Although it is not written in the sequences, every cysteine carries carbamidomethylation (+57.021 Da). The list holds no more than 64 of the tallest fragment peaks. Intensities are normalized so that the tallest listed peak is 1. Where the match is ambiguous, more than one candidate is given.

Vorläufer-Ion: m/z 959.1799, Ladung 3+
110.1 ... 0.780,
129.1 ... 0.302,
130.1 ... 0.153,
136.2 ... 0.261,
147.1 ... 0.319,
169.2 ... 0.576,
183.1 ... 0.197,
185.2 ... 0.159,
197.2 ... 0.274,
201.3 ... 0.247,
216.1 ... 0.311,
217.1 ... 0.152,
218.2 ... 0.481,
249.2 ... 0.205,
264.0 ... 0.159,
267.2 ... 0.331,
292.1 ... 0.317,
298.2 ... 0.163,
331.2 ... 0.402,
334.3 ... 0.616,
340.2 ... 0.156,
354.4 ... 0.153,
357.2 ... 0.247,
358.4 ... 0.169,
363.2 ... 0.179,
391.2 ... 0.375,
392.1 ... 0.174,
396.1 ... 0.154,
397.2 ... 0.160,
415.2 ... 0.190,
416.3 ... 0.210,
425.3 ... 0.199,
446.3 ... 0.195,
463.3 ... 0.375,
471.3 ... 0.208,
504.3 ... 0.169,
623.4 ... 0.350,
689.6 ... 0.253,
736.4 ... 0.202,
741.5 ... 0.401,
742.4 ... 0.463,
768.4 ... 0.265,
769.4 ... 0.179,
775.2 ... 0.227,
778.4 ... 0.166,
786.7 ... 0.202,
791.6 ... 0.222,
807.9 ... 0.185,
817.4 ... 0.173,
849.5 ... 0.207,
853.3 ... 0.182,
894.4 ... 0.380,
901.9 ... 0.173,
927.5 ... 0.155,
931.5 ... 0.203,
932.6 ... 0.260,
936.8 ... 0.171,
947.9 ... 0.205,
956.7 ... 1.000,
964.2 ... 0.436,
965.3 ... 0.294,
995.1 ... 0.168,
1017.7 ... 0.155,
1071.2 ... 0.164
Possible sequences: {"[+26.0157]-VAHECILDIRPLKEETGISELDIAK": "probable"}
Monoisotopic mass: 2874.5161 Da | Matched intensity: 38% | Backbone bonds with an ion: 12 of 24
Peak identities:
* 110.1 = Imm-H
* 129.1 = y(1)-H2O
* 147.1 = y(1)
* 169.2 = a(2)
* 197.2 = b(2)
* 218.2 = y(2)
* 331.2 = y(3)
* 334.3 = b(3)
* 425.3 = b(7)^2+
* 446.3 = y(4)
* 463.3 = b(4)
* 623.4 = b(5)
* 736.4 = b(6)
* 786.7 = b(13)^2+
* 849.5 = b(7)
* 956.7 = y(17)^2+

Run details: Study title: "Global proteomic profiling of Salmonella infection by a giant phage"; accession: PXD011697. Recorded for this sample: organism: Salmonella enterica serovar Typhimurium; material: cells; medium: M9CA medium with glucose. Digestion protease: trypsin. The instrument in this experiment was Orbitrap Fusion Lumos. Fragment m/z values are accurate only to about 0.5.